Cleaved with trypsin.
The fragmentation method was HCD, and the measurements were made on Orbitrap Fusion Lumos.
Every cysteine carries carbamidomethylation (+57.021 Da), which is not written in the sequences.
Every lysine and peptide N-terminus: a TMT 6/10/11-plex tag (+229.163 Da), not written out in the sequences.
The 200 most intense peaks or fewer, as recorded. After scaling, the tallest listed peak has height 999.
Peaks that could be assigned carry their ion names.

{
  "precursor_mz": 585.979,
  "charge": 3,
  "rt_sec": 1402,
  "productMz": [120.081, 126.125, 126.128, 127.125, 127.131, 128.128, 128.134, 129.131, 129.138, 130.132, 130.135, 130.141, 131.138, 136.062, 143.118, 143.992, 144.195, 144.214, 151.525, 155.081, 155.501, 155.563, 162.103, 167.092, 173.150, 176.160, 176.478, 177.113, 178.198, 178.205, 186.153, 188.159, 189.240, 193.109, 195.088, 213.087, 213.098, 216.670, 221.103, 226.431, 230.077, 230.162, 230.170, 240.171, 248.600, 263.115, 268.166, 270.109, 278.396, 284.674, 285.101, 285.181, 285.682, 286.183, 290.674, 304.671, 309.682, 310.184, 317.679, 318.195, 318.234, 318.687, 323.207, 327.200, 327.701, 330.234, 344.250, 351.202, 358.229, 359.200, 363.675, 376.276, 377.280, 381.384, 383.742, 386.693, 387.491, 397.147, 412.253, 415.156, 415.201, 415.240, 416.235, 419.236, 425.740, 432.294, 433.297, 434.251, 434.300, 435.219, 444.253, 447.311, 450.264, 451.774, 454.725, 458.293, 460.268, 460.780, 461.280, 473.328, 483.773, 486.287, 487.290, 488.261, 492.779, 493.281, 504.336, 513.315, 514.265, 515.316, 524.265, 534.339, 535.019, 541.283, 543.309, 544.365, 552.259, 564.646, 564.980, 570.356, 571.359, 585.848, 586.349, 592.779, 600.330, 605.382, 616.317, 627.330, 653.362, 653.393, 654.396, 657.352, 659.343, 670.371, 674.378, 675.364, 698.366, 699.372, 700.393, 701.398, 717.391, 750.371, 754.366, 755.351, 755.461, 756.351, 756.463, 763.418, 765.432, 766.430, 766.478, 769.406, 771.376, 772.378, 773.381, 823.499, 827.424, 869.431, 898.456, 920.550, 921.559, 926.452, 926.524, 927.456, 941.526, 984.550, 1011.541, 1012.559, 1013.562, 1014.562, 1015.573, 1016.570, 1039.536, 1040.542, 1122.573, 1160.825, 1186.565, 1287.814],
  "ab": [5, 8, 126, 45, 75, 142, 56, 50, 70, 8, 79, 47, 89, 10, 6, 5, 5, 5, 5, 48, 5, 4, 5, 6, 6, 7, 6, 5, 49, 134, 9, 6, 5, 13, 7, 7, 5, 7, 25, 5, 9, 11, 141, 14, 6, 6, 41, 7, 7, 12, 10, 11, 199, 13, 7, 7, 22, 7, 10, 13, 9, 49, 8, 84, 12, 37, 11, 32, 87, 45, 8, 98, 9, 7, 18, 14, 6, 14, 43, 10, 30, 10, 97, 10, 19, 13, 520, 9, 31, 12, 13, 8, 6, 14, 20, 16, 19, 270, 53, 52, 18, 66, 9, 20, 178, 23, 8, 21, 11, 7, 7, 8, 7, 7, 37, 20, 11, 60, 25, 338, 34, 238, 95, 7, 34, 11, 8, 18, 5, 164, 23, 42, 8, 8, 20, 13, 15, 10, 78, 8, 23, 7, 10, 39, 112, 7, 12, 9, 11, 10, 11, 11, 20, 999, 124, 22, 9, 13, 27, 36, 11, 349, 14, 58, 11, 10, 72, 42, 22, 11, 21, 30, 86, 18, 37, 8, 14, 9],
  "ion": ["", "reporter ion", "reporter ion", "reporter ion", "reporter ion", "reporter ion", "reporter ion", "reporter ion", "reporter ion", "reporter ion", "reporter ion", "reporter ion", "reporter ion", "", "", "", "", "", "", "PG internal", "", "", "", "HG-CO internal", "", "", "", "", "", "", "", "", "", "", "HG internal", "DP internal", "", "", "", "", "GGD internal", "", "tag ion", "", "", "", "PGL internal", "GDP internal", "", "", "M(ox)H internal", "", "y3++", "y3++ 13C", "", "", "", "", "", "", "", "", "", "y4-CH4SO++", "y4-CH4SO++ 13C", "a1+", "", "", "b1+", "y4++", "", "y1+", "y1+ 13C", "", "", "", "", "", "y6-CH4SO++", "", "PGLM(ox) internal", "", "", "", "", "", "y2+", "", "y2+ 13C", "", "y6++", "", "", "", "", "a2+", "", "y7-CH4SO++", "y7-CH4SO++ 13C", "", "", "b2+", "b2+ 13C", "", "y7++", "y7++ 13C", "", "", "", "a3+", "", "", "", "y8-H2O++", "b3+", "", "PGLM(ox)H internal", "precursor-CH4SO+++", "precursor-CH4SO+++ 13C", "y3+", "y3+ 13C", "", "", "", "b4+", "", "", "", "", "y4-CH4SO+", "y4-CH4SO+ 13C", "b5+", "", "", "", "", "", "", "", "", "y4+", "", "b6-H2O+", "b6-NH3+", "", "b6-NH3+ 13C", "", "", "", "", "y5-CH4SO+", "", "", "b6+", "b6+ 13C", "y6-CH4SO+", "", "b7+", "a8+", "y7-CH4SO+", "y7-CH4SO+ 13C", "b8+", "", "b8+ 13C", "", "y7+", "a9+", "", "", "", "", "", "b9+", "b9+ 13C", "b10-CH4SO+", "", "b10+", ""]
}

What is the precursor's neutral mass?
Take the m/z, subtract 1.00728, multiply what remains by 3, and you get 1754.915 Da.

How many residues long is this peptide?
13 residues.

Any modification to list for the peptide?
Yes. Modification entry: oxidation on M10.

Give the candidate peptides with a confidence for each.
1. QQGGGDPGLM(ox)HGK | high, 99%

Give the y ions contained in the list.
y1, y2, y3, y4, y6 and y7.